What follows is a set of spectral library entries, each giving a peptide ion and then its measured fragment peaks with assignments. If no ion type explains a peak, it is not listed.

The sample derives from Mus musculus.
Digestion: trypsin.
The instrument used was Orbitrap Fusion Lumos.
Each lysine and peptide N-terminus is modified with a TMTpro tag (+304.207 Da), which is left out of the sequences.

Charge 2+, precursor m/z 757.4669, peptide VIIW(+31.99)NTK
305.215(420)(intact tag) 376.289(420)(a1) 404.284(999)(b1) 445.244(29)(internal-IIW(+31.99))
451.321(425)(y1) 489.373(66)(a2) 517.368(687)(b2) 552.369(180)(y2)
602.457(40)(a3) 630.452(342)(b3) 666.412(201)(y3) 748.957(56)(p-NH3^2)
820.528(33)(a4) 848.523(167)(b4) 867.454(244)(y4-NH3) 884.481(317)(y4)
962.563(179)(b5) 997.566(303)(y5) 1063.615(63)(b6) 1093.618(40)(y6-NH3)
1110.648(262)(y6)
Match confidence: 0.90

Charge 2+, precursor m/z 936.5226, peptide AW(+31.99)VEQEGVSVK
305.214(323)(intact tag) 348.256(110)(a1) 376.251(368)(b1) 447.185(37)(internal-W(+31.99)VE)
451.319(999)(y1) 550.388(202)(y2) 566.326(64)(a2) 594.320(426)(b2)
637.420(599)(y3) 665.393(209)(a3) 693.389(249)(b3) 736.489(61)(y4)
793.509(262)(y5) 794.435(65)(a4) 804.420(42)(b4-H2O) 822.432(378)(b4)
904.537(40)(y6-H2O) 922.554(141)(y6) 950.490(234)(b5) 1033.588(61)(y7-NH3)
1050.614(81)(y7) 1079.533(191)(b6) 1136.554(260)(b7) 1207.629(69)(a8)
1235.621(197)(b8) 1322.652(98)(b9) 1403.721(42)(b10-H2O)
Match confidence: 0.90